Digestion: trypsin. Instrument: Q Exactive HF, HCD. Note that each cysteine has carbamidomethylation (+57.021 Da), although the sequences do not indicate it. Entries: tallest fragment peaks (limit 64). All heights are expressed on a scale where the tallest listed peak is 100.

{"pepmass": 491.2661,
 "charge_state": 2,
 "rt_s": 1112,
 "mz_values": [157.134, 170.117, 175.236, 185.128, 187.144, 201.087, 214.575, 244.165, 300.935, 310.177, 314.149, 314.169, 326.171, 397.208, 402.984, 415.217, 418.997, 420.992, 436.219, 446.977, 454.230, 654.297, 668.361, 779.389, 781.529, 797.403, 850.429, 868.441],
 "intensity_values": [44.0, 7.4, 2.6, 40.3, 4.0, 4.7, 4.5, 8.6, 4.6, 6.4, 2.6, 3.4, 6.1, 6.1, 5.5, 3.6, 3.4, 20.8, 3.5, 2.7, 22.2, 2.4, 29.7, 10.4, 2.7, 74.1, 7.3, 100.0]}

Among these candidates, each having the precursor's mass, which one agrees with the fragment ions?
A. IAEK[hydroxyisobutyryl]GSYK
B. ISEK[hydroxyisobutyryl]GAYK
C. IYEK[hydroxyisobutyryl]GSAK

Final answer: A, IAEK[hydroxyisobutyryl]GSYK.

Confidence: 0.90
Identified fragments: 157.134 is a2, 185.128 is b2, 201.087 is int. AE, 310.177 is y2, 314.169 is b3, 326.171 is y5-NH3²⁺, 397.208 is y3, 415.217 is int. AEK[hydroxyisobutyryl], 436.219 is y4-H2O, 454.230 is y4, 668.361 is y5, 779.389 is y6-H2O, 797.403 is y6, 850.429 is y7-H2O, 868.441 is y7